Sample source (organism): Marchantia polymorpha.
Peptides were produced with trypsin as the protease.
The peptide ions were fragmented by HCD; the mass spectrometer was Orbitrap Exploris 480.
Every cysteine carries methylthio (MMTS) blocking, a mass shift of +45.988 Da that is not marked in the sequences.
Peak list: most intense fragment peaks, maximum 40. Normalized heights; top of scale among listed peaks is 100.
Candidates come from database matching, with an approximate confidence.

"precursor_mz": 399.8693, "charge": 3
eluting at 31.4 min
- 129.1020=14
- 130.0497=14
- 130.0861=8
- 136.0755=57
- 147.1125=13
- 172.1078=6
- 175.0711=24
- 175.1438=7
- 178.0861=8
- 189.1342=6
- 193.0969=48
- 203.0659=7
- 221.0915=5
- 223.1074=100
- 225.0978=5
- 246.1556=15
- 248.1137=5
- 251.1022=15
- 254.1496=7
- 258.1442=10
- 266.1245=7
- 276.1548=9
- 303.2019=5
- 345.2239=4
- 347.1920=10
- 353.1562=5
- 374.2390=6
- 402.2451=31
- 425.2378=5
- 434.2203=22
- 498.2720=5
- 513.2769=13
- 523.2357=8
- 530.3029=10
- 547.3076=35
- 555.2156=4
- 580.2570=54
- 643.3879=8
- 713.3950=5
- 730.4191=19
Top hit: DSGAHSLQGVGR(me) - 90%
Modified residues: methylation on R12; Molecular formula: C48H80N18O18; Monoisotopic mass: 1196.5898 Da; Cleavages seen: 8 of 11; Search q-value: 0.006; Order not shown by the fragments: D1-S2, G3-H5
Annotation: 172.1078 is y1-NH3, 175.0711 is a2, 189.1342 is y1, 203.0659 is b2, 246.1556 is y2, 266.1245 is internal-GAH, 345.2239 is y3, 353.1562 is internal-SGAH, 402.2451 is y4, 425.2378 is y8-H2O++, 498.2720 is y10++, 513.2769 is y5-NH3, 530.3029 is y5, 555.2156 is b6, 643.3879 is y6, 713.3950 is y7-NH3, 730.4191 is y7